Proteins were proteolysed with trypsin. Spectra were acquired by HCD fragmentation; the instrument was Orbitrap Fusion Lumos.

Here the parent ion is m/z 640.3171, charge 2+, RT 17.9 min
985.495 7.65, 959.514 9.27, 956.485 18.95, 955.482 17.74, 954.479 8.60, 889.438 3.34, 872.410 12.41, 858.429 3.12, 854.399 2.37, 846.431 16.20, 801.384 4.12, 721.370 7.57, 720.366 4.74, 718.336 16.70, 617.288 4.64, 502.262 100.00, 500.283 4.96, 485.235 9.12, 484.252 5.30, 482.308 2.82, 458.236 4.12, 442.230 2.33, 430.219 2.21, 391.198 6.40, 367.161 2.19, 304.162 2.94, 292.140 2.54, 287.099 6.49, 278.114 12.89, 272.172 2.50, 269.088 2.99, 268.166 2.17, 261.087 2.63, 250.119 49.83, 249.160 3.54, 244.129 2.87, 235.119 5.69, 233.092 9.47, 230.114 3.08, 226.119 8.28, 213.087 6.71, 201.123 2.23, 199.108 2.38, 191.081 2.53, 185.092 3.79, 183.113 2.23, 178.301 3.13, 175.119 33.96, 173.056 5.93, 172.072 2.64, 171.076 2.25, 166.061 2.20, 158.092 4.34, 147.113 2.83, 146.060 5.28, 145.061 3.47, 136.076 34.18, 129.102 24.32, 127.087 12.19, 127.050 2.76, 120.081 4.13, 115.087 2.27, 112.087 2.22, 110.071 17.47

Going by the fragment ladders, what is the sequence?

With m/z 640.3171 and charge 2+, the precursor has a neutral mass of 1278.620 Da.

In the y series, reading runs from the C-terminus and begins at water plus a proton (19.018):
y1 175.119: +156.101 = R
y2 304.162: +129.043 = E
y4 502.262: +198.100 = a gap consistent with P + T
y5 617.288: +115.026 = D
y6 718.336: +101.048 = T
y7 889.438: +171.102 = K(+43.01)
What remains between the final y ion and the whole peptide (MH+)? 390.19 = unidentified residues

b-ion series, N-terminus onward, starting at 1.007 (a proton):
b2 278.114: +277.107 = a gap consistent with N + Y
b3 391.198: +113.084 = L/I

What the steps support is (277.107 Da)LK[Carbamyl]TD(198.100 Da)ER; they leave the rest open. L stands for leucine or isoleucine, which have the same mass.

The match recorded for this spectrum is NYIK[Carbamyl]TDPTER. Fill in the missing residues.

Gap 277.107 -> NY (277.106)
Gap 198.100 -> PT (198.100)
Its calculated mass is 1278.620 Da, and the precursor gives 1278.620.

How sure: fairly high
Fragment matches:
  502.262 y4
  250.119 a2
  136.076 imm. Y
  175.119 y1
  718.336 y6
  278.114 b2
  872.410 y7-NH3
  485.235 y4-NH3
  985.495 y8-NH3
  213.087 int. DP
  391.198 b3
  484.252 y4-H2O
  617.288 y5
  158.092 y1-NH3
  185.092 int. DP-CO
  889.438 y7
  304.162 y2
  261.087 b2-NH3
  199.108 int. PT
  112.087 imm. R-NH3